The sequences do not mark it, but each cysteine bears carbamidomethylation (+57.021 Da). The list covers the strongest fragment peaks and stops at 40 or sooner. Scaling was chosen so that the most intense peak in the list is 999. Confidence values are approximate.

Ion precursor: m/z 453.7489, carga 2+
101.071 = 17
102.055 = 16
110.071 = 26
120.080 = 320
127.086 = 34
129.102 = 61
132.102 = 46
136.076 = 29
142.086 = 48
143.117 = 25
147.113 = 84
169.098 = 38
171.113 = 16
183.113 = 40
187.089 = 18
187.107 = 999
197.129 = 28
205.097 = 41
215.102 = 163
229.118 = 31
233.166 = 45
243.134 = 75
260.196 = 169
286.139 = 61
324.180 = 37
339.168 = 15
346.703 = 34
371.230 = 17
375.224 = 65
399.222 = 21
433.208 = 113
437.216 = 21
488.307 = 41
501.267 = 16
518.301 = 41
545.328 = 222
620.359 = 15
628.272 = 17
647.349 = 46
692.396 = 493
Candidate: DVFGLDLK
Match confidence: confident
Modifications: none
Chemical formula: C42H67N9O13
Calculated monoisotopic mass: 905.4858 Da
Bonds covered: 6 of 7
Measured neutral mass: 905.483 Da
Identified fragments:
101.071 = 17 (?)
102.055 = 16 (?)
110.071 = 26 (?)
120.080 = 320 (F immonium)
127.086 = 34 (?)
129.102 = 61 (y1-H2O)
132.102 = 46 (?)
136.076 = 29 (?)
142.086 = 48 (?)
143.117 = 25 (int(GL-CO))
147.113 = 84 (y1)
169.098 = 38 (?)
171.113 = 16 (int(GL))
183.113 = 40 (?)
187.089 = 18 (?)
187.107 = 999 (a2)
197.129 = 28 (?)
205.097 = 41 (int(FG))
215.102 = 163 (b2)
229.118 = 31 (int(LD))
233.166 = 45 (?)
243.134 = 75 (?)
260.196 = 169 (y2)
286.139 = 61 (int(GLD))
324.180 = 37 (?)
339.168 = 15 (?)
346.703 = 34 (y6++)
371.230 = 17 (?)
375.224 = 65 (y3)
399.222 = 21 (int(GLDL))
433.208 = 113 (int(FGLD))
437.216 = 21 (?)
488.307 = 41 (y4)
501.267 = 16 (?)
518.301 = 41 (?)
545.328 = 222 (y5)
620.359 = 15 (?)
628.272 = 17 (?)
647.349 = 46 (?)
692.396 = 493 (y6)

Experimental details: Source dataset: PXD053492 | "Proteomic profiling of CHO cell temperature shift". The sample under study is from Cricetulus griseus. The sample: strain: CHO-K1 (monoclonal antibody producing); material: cells; medium: SFM-II; treatment: 37 °C (no shift). Protein digestion was performed with trypsin. Instrument = Orbitrap Eclipse; fragmentation = HCD.